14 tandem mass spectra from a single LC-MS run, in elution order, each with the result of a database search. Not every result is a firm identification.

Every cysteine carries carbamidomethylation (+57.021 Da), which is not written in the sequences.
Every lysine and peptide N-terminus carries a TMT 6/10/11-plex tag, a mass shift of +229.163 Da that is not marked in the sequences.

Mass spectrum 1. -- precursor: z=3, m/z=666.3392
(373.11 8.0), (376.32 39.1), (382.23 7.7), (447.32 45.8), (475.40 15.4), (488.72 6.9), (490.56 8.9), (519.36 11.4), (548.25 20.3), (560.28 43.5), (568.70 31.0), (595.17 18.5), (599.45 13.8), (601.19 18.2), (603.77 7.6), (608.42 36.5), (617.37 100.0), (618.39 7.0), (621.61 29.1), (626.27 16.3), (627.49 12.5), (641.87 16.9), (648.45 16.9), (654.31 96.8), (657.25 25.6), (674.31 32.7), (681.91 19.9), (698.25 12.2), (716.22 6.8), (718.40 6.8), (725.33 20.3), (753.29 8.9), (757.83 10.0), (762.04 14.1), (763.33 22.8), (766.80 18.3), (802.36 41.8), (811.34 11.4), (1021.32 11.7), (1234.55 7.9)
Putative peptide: TGSPGS[Phospho]PGAGGVQSTAK, probability 65%; or TGS[Phospho]PGSPGAGGVQSTAK, probability 20%
The doubt is over which residue is modified.
Protein match: Cytoplasmic dynein 1 light intermediate chain 2 (DYNC1LI2, O43237)
Explained peaks (first sequence):
| m/z | ion |
|---|---|
| 376.32 | y1 |
| 382.23 | y5²⁺ |
| 447.32 | y2 |
| 475.40 | b3 |
| 488.72 | y8²⁺ |
| 490.56 | b10-H3PO4²⁺ |
| 519.36 | b11-H3PO4²⁺ |
| 548.25 | y3 |
| 568.70 | b11²⁺ or b12-H3PO4²⁺ |
| 617.37 | y4-H2O or b12²⁺ |
| 681.91 | b13²⁺ |
| 698.25 | b6-H3PO4 |
| 716.22 | b14-H2O²⁺ |
| 725.33 | b14²⁺ |
| 762.04 | y14²⁺ |
| 763.33 | y5 |
| 766.80 | b15-H2O²⁺ |
| 802.36 | b16-H2O²⁺ |
| 811.34 | b16²⁺ |
| 1021.32 | b9 |
| 1234.55 | b12 |

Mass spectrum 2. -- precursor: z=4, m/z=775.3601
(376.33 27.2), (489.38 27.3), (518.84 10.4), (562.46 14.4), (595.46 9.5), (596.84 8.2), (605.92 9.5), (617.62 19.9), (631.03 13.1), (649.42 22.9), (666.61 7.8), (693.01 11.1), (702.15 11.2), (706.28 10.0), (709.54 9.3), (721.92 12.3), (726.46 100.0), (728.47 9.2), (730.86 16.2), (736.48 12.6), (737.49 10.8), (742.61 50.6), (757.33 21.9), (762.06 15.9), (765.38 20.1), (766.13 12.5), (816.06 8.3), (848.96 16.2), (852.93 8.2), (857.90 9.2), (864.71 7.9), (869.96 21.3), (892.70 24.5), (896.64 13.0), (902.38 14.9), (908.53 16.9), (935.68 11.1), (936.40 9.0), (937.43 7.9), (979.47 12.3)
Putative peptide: M[Oxidation]AEESS[Phospho]SSSSSSSPTAATSQQQQLK, probability 20%; or M[Oxidation]AEES[Phospho]SSSSSSSSPTAATSQQQQLK, probability 15%; or M[Oxidation]AEESSS[Phospho]SSSSSSPTAATSQQQQLK, probability 15%; or M[Oxidation]AEESSSS[Phospho]SSSSSPTAATSQQQQLK, probability 10%
The doubt is over which residue is modified.
Explained peaks (first sequence):
| m/z | ion |
|---|---|
| 376.33 | y1 |
| 489.38 | y2 |
| 595.46 | y8²⁺ |
| 617.62 | y3 |
| 631.03 | y9²⁺ |
| 666.61 | y10²⁺ |
| 693.01 | b12-H3PO4²⁺ |
| 706.28 | b4 |
| 728.47 | y4-NH3 |
| 736.48 | b13-H3PO4²⁺ |
| 765.38 | y12²⁺ or a5 |
| 852.93 | y14²⁺ |

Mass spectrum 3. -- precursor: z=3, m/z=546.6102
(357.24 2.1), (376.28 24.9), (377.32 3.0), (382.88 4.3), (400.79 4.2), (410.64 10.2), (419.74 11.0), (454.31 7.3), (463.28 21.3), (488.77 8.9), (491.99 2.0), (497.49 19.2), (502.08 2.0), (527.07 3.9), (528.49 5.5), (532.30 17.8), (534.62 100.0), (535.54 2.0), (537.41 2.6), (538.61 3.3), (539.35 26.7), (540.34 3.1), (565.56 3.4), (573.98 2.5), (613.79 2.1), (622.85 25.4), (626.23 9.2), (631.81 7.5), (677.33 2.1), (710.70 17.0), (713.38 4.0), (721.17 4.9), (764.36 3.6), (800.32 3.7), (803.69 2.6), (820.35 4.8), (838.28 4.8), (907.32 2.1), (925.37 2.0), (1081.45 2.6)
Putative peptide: GS[Phospho]PSTVSSSYK, probability 85%; or GSPS[Phospho]TVSSSYK, probability 10%
The doubt is over which residue is modified.
Formula: C62[13C]8H115N14[15N]2O26P
Error: -1.7 ppm
Protein match: Neurofilament medium polypeptide (NEFM, P07197)
Stretches of unproven order: G1-V6
Explained peaks (first sequence):
| m/z | ion |
|---|---|
| 357.24 | y4²⁺ |
| 376.28 | y1 |
| 377.32 | y1+i |
| 400.79 | y5²⁺ |
| 410.64 | b6-H2O²⁺ |
| 419.74 | b6²⁺ |
| 463.28 | b7²⁺ |
| 539.35 | y2 |
| 622.85 | b10-H2O²⁺ |
| 626.23 | y3 |
| 631.81 | b10²⁺ |
| 713.38 | y4 |
| 800.32 | y5 |
| 820.35 | b6-H2O |
| 838.28 | b6 |
| 925.37 | b7 |
| 1081.45 | b9-H2O |

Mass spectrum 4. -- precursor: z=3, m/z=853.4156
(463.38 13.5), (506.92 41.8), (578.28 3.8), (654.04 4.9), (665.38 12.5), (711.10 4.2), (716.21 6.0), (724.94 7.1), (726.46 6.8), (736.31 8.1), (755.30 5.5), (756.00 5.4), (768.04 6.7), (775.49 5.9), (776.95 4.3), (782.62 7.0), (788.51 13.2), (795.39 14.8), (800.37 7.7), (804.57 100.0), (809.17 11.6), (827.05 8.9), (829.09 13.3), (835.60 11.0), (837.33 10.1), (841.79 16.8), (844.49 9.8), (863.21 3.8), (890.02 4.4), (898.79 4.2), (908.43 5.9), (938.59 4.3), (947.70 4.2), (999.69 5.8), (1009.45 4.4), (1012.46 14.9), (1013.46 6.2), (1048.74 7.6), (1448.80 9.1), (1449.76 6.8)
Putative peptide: MRPNSNT[Phospho]PVNETATASDSK, probability 80%; or MRPNS[Phospho]NTPVNETATASDSK, probability 15%
The doubt is over which residue is modified.
Protein match: Zinc finger protein 609 (ZNF609, O15014)
Explained peaks (first sequence):
| m/z | ion |
|---|---|
| 463.38 | y2 |
| 506.92 | b7-H3PO4²⁺ |
| 578.28 | y3 |
| 654.04 | b9²⁺ |
| 665.38 | y4 |
| 711.10 | b10²⁺ |
| 724.94 | y12²⁺ |
| 726.46 | b11-H3PO4²⁺ |
| 736.31 | y5 |
| 775.49 | b11²⁺ |
| 776.95 | b12-H3PO4²⁺ |
| 837.33 | y6 |
| 863.21 | b14-H3PO4²⁺ |
| 898.79 | b15-H3PO4²⁺ |
| 908.43 | y7 |
| 938.59 | b15-H2O²⁺ |
| 947.70 | b15²⁺ |
| 999.69 | b17-H3PO4²⁺ |
| 1009.45 | y8 |
| 1012.46 | b7-H3PO4 or y17-H2O²⁺ |
| 1048.74 | b17²⁺ |
| 1448.80 | y12 |
| 1449.76 | y12+i |

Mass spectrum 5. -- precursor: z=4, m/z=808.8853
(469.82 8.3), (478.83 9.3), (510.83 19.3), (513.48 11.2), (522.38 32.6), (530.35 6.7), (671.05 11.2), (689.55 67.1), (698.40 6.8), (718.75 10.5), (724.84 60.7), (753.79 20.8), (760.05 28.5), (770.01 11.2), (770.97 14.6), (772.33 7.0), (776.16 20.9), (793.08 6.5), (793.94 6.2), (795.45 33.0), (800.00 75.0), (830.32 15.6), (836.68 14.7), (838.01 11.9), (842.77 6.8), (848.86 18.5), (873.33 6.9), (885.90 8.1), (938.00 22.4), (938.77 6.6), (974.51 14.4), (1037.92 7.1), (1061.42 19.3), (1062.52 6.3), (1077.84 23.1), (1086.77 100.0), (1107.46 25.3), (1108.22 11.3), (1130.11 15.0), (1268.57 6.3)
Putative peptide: LSSGDPSTSPSLSQTTPSKDTDDQS[Phospho]R, probability 45%; or LSSGDPSTSPSLSQTT[Phospho]PSKDTDDQSR, probability 25%; or LSSGDPSTSPSLSQTTPS[Phospho]KDTDDQSR, probability 10%; or LSSGDPSTSPSLSQTTPSKDT[Phospho]DDQSR, probability 10%
The doubt is over which residue is modified.
Protein match: Protein phosphatase EYA3 (EYA3, Q99504)
Explained peaks (first sequence):
| m/z | ion |
|---|---|
| 689.55 | b5 |
| 724.84 | y17³⁺ |
| 753.79 | y18³⁺ |
| 830.32 | y12²⁺ |
| 838.01 | b15²⁺ |
| 848.86 | y21³⁺ |
| 873.33 | b7 |
| 938.00 | y14²⁺ |
| 974.51 | b8 |
| 1061.42 | b9 |
| 1062.52 | b9+i |
| 1086.77 | y17²⁺ |
| 1130.11 | y18²⁺ |

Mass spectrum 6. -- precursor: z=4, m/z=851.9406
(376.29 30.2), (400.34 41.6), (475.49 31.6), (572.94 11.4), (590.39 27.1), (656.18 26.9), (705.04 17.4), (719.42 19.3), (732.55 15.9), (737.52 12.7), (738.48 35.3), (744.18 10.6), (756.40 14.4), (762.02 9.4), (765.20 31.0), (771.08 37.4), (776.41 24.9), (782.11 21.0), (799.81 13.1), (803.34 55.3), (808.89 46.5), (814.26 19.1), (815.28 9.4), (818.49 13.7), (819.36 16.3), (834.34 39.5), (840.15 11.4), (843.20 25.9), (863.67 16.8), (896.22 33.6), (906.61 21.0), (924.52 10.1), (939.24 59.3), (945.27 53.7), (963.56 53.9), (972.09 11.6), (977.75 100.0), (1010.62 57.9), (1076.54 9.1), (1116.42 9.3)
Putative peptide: KPDGVKESTES[Phospho]SNTTIEDEDVK, probability 30%; or KPDGVKESTESS[Phospho]NTTIEDEDVK, probability 25%; or KPDGVKESTESSNT[Phospho]TIEDEDVK, probability 10%; or KPDGVKES[Phospho]TESSNTTIEDEDVK, probability 10%
The doubt is over which residue is modified.
Explained peaks (first sequence):
| m/z | ion |
|---|---|
| 376.29 | y1 |
| 400.34 | b3²⁺ |
| 475.49 | y2 |
| 590.39 | y3 |
| 719.42 | y4 |
| 765.20 | b8²⁺ |
| 834.34 | y5 |
| 896.22 | b18³⁺ |
| 939.24 | y14²⁺ or b19³⁺ |
| 963.56 | y6 or b11²⁺ |
| 977.75 | b20³⁺ |
| 1010.62 | b21³⁺ |
| 1076.54 | y7 |
| 1116.42 | b15-H3PO4²⁺ |

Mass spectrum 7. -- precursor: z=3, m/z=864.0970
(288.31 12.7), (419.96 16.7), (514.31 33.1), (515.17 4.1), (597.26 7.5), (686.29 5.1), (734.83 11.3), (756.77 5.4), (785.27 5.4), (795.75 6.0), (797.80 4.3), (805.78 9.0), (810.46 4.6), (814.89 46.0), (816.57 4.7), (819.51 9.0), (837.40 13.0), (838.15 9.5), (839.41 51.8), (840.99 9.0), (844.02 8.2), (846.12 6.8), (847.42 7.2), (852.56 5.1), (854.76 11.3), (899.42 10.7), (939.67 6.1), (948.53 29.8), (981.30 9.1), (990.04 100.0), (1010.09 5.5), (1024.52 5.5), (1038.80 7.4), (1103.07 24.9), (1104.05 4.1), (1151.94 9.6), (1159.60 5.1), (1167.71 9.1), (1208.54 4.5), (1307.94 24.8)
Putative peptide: GSVVNVNPTNTRPQSDT[Phospho]PEIR, probability 98%
Formula: C102[13C]4H178N32[15N]O40P
Error: -2.3 ppm
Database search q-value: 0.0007
Protein match: Mitogen-activated protein kinase kinase kinase kinase 4 (MAP4K4, O95819)
Stretches of unproven order: G1-V4, V6-N7, P8-R12, P13-Q14, P18-E19
Explained peaks:
| m/z | ion |
|---|---|
| 288.31 | y2 |
| 514.31 | y4 |
| 515.17 | y4+i |
| 686.29 | b5 |
| 734.83 | b12²⁺ |
| 810.46 | y6 |
| 837.40 | y14-H2O²⁺ |
| 847.42 | b14²⁺ |
| 854.76 | y15-H3PO4²⁺ |
| 899.42 | b7 |
| 939.67 | b16-H2O²⁺ |
| 948.53 | b16²⁺ |
| 990.04 | b17-H3PO4²⁺ |
| 1010.09 | y17²⁺ |
| 1024.52 | y9-H3PO4 |
| 1038.80 | b18-H3PO4²⁺ |
| 1103.07 | b19-H3PO4²⁺ |
| 1151.94 | b19²⁺ |
| 1159.60 | b20-H3PO4²⁺ |
| 1208.54 | b20²⁺ |

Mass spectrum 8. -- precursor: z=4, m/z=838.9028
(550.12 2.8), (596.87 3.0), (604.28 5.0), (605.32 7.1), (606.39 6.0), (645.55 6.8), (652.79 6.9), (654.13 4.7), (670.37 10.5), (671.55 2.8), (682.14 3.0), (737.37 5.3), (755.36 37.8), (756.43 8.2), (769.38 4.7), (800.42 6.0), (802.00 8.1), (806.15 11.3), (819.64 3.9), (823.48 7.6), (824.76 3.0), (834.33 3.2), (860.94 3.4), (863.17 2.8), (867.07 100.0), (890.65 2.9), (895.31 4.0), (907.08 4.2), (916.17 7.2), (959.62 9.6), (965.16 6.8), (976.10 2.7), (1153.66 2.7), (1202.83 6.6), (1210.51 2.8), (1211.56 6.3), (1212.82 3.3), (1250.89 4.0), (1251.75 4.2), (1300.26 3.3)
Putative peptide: SEHTAPPPEEPTDKS[Phospho]PEAEDPLGVER, probability 80%; or SEHTAPPPEEPT[Phospho]DKSPEAEDPLGVER, probability 10%
The doubt is over which residue is modified.
Protein match: Zinc finger protein 512B (ZNF512B, Q96KM6)
Explained peaks (first sequence):
| m/z | ion |
|---|---|
| 670.37 | y6 |
| 671.55 | y6+i |
| 755.36 | b5 |
| 756.43 | b5+i |
| 802.00 | y20-H3PO4³⁺ or y19³⁺ |
| 819.64 | y13-H3PO4²⁺ |
| 867.07 | y21³⁺ |
| 976.10 | y16-H3PO4²⁺ |
| 1153.66 | y19-H3PO4²⁺ |
| 1211.56 | y11 |

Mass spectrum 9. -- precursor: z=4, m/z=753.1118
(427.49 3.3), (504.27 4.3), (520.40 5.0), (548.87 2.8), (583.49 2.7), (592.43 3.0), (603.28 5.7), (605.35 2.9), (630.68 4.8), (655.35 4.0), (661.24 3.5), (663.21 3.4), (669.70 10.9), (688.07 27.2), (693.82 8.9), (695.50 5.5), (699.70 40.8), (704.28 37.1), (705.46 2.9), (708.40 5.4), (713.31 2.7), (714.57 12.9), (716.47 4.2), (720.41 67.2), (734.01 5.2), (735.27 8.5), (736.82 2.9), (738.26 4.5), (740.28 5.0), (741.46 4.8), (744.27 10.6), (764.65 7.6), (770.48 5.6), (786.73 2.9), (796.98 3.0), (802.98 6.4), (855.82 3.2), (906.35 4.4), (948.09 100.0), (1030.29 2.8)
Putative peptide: LMELHGEGSSS[Phospho]GKAT[Phospho]GDETGAK, probability 20%; or LMELHGEGSS[Phospho]S[Phospho]GKATGDETGAK, probability 20%; or LMELHGEGSS[Phospho]SGKAT[Phospho]GDETGAK, probability 15%; or LMELHGEGS[Phospho]SS[Phospho]GKATGDETGAK, probability 15%
The doubt is over which residue is modified.
Explained peaks (first sequence):
| m/z | ion |
|---|---|
| 504.27 | y3 |
| 603.28 | b3 |
| 605.35 | y4 |
| 906.35 | y7 |

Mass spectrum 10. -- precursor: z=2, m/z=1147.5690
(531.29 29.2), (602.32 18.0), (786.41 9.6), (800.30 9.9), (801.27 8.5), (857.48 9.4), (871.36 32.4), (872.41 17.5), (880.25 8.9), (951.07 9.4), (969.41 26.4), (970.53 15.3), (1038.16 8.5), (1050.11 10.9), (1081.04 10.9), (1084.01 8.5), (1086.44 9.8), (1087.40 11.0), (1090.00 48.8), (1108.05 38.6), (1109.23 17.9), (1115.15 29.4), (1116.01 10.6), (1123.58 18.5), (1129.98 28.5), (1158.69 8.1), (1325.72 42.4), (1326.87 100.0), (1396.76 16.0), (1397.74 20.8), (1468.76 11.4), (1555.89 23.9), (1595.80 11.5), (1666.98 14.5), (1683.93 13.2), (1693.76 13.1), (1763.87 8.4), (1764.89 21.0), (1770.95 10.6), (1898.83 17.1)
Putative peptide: SGAS[Phospho]GASAAPAASAAAALAPSATR, probability 40%; or S[Phospho]GASGASAAPAASAAAALAPSATR, probability 30%; or SGASGAS[Phospho]AAPAASAAAALAPSATR, probability 20%
The doubt is over which residue is modified.
Protein match: Centromere protein V (CENPV, Q7Z7K6)
Explained peaks (first sequence):
| m/z | ion |
|---|---|
| 531.29 | y5 |
| 602.32 | y6 |
| 786.41 | y8 |
| 800.30 | b8-H3PO4 |
| 857.48 | y9 |
| 871.36 | b9-H3PO4 |
| 872.41 | b9-H3PO4+i |
| 880.25 | b8-H2O |
| 969.41 | b9 |
| 970.53 | b9+i |
| 1325.72 | y15 |
| 1396.76 | y16 |
| 1763.87 | b19 |

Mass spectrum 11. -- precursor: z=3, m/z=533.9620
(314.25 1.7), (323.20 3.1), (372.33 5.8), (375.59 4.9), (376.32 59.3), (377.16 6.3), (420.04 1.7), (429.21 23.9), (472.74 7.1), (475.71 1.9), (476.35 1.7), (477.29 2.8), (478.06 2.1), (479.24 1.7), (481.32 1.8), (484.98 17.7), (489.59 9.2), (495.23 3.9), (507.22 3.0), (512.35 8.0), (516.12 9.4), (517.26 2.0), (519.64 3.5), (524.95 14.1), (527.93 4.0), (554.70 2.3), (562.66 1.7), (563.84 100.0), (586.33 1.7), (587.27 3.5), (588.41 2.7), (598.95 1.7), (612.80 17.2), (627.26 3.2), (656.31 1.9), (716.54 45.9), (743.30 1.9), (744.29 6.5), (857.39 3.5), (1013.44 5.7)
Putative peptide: NETGLLSS[Phospho]IK, probability 90%; or NETGLLS[Phospho]SIK, probability 5%
The doubt is over which residue is modified.
Formula: C61[13C]8H121N14[15N]2O24P
Error: -2.8 ppm
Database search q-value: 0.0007
Protein match: CTD small phosphatase-like protein 2 (CTDSPL2, Q05D32)
Stretches of unproven order: N1-G4
Explained peaks (first sequence):
| m/z | ion |
|---|---|
| 323.20 | y4-H3PO4²⁺ |
| 372.33 | y4²⁺ |
| 376.32 | y1 |
| 377.16 | y1+i |
| 429.21 | b6²⁺ or y5²⁺ |
| 472.74 | b7²⁺ |
| 484.98 | y6²⁺ |
| 489.59 | y2 |
| 507.22 | b8-H3PO4²⁺ |
| 563.84 | b9-H3PO4²⁺ |
| 612.80 | b9²⁺ |
| 744.29 | b5 |
| 857.39 | b6 |
| 1013.44 | b8-H3PO4 |

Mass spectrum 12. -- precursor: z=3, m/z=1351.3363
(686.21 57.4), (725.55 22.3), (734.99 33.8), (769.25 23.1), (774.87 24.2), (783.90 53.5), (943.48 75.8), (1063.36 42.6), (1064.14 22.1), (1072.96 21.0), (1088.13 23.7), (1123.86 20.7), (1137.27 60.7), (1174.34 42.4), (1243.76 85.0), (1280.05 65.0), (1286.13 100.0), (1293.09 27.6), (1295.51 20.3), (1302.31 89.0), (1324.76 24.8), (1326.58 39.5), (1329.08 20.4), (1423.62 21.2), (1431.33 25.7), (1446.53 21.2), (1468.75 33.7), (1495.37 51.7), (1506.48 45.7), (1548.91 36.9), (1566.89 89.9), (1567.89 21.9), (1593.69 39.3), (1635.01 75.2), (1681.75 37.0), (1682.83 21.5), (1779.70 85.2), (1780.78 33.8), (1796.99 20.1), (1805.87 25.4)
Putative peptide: SSVKT[Phospho]PETVVPAAPELQPSTSTDQPVT[Phospho]PEPTSR, probability 35%; or SS[Phospho]VKTPETVVPAAPELQPSTSTDQPVT[Phospho]PEPTSR, probability 25%; or S[Phospho]SVKTPETVVPAAPELQPSTSTDQPVT[Phospho]PEPTSR, probability 15%; or SSVKTPET[Phospho]VVPAAPELQPSTSTDQPVT[Phospho]PEPTSR, probability 5%
The doubt is over which residue is modified.
Protein match: Mediator of DNA damage checkpoint protein 1 (MDC1, Q14676)
Explained peaks (first sequence):
| m/z | ion |
|---|---|
| 686.21 | y6 |
| 734.99 | b10-H3PO4²⁺ |
| 769.25 | y7-H3PO4 |
| 774.87 | b10-H2O²⁺ |
| 783.90 | b10²⁺ or b11-H3PO4²⁺ |
| 943.48 | b5-H3PO4 |
| 1063.36 | y9 |
| 1072.96 | b16²⁺ |
| 1088.13 | b17-H3PO4²⁺ |
| 1123.86 | y20²⁺ |
| 1137.27 | b17²⁺ |
| 1243.76 | y23²⁺ |
| 1280.05 | b20²⁺ |
| 1293.09 | y24²⁺ |
| 1324.76 | b22-H3PO4²⁺ |
| 1431.33 | b23²⁺ |
| 1446.53 | b24-H3PO4²⁺ |
| 1468.75 | b10-H3PO4 |
| 1495.37 | b24²⁺ |
| 1506.48 | y28²⁺ |
| 1566.89 | b10 |
| 1567.89 | b10+i |
| 1593.69 | b26²⁺ |
| 1635.01 | b27-H3PO4²⁺ |
| 1779.70 | y16 |
| 1780.78 | y16+i |
| 1796.99 | b29²⁺ |
| 1805.87 | b13 |

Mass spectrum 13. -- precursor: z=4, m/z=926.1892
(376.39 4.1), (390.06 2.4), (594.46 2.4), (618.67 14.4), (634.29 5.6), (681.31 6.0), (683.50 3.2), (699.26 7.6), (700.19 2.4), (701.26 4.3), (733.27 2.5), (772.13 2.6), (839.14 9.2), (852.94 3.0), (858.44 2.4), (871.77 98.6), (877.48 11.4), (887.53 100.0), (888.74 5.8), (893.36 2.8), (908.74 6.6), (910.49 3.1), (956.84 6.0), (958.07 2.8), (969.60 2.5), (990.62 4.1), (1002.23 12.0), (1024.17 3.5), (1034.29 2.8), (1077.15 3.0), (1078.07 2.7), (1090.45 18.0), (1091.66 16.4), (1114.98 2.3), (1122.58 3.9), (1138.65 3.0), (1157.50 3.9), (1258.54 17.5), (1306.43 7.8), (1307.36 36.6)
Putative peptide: DVGPTPMYPPTYLEPGIGRHT[Phospho]PYGNQTDYR, probability 35%; or DVGPTPMYPPTYLEPGIGRHTPYGNQTDY[Phospho]R, probability 20%; or DVGPTPMYPPTYLEPGIGRHTPYGNQT[Phospho]DYR, probability 20%; or DVGPTPMYPPTYLEPGIGRHTPY[Phospho]GNQTDYR, probability 5%
The doubt is over which residue is modified.
Protein match: LIM domain-binding protein 1 (LDB1, Q86U70)
Explained peaks (first sequence):
| m/z | ion |
|---|---|
| 699.26 | b5 |
| 700.19 | b5+i |
| 839.14 | y21³⁺ or y22-H3PO4³⁺ |
| 871.77 | y22³⁺ |
| 1090.45 | b8 |
| 1258.54 | y21²⁺ |

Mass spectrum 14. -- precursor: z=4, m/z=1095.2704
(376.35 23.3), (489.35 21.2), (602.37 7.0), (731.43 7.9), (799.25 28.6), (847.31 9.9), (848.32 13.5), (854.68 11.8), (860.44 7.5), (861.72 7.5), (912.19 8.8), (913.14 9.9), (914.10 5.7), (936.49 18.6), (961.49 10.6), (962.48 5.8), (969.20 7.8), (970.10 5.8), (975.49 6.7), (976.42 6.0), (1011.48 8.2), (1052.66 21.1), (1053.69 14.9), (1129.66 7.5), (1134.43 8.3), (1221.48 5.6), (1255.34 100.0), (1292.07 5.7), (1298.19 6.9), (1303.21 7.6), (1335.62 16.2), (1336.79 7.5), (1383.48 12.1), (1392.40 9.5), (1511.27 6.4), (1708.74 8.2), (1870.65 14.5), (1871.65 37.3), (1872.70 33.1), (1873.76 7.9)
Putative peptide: TFQQIQEEEDDDYPGSYS[Phospho]PQDPSAGPLLTEELIK, probability 65%; or TFQQIQEEEDDDYPGS[Phospho]YSPQDPSAGPLLTEELIK, probability 15%
The doubt is over which residue is modified.
Explained peaks (first sequence):
| m/z | ion |
|---|---|
| 376.35 | y1 |
| 489.35 | y2 |
| 602.37 | y3 |
| 731.43 | y4 |
| 799.25 | y13²⁺ |
| 847.31 | b5 |
| 854.68 | b12²⁺ |
| 860.44 | y5 |
| 961.49 | y6 |
| 962.48 | y6+i |
| 969.20 | y16²⁺ |
| 975.49 | b6 |
| 1052.66 | y17²⁺ |
| 1134.43 | y18²⁺ |
| 1870.65 | b13 |

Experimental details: Origin (species): Homo sapiens. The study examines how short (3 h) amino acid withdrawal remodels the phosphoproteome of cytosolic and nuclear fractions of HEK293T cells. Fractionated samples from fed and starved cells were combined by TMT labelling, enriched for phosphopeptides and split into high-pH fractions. Sample conditions: strain: HEK293T; material: cells; extract: phosphopeptide enrichment (Fe-NTA); fraction: 5. The enzyme used for digestion was trypsin. Fragment spectra were generated by CID and measured on Orbitrap Fusion Lumos. The fragment scans are low resolution (about ±0.5 m/z).